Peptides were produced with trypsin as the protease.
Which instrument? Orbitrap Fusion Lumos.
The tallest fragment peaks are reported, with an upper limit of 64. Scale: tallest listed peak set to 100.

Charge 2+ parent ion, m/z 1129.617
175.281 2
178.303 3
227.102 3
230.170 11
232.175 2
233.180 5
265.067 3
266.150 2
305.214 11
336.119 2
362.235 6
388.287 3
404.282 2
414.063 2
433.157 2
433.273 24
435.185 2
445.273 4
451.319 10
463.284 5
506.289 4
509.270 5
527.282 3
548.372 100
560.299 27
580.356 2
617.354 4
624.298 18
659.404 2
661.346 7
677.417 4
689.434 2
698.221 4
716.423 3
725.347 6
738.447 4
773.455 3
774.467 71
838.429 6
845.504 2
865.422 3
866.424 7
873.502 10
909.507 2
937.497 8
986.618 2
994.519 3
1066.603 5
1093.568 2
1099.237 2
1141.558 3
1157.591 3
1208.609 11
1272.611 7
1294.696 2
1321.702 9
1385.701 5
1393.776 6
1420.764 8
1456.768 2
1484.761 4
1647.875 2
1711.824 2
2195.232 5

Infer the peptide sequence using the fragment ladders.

Neutral precursor mass: 2257.219 Da, from m/z 1129.617 at charge 2+.

For the y series, read from the C-terminus and start from water plus a proton (19.018):
y1 451.319: +432.301 = K(+304.21)
y2 548.372: +97.053 = P
y3 677.417: +129.045 = E
y4 774.467: +97.050 = P
y6 986.618: +212.151 = possibly L/I + V
Whole peptide (MH+) minus the last y ion: 1271.61 = an open gap

The b ladder begins at 1.007 (a proton) and is read from the N-terminus:
b1 362.235: +361.228 = G with the terminal +304.21
b2 509.270: +147.035 = M(+15.99)
b3 624.298: +115.028 = maybe D
b4 725.347: +101.049 = T
b5 838.429: +113.082 = L/I
b6 937.497: +99.068 = V
b7 994.519: +57.022 = G
b8 1157.591: +163.072 = Y
b9 1272.611: +115.020 = D
b10 1385.701: +113.090 = L/I
b11 1484.761: +99.060 = V

Putting the steps together: [TMTpro]-GM[Oxidation][115.028 Da]TLVGYDLVPEPK[TMTpro]. This is not a full sequence. Read L as L or I.

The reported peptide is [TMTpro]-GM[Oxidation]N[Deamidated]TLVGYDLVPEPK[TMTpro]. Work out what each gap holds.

115.028: N[Deamidated], 115.027 by calculation
The whole peptide comes to 2257.216 Da, against 2257.219 measured.

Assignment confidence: 99%
Assigned peaks: internal PE 227.102 | cleaved tag 305.214 | internal GYD 336.119 | b1 362.235 | internal VGYD 435.185 | b2-CH4SO 445.273 | y1 451.319 | b2 509.270 | y2 548.372 | b3-CH4SO 560.299 | b3 624.298 | y3-H2O 659.404 | b4-CH4SO 661.346 | y3 677.417 | b4 725.347 | y4 774.467 | b5 838.429 | b6-CH4SO 873.502 | a6 909.507 | b6 937.497 | y6 986.618 | b7 994.519 | b8 1157.591 | b9-CH4SO 1208.609 | b9 1272.611 | b10-CH4SO 1321.702 | b10 1385.701 | b11-CH4SO 1420.764 | a11 1456.768 | b11 1484.761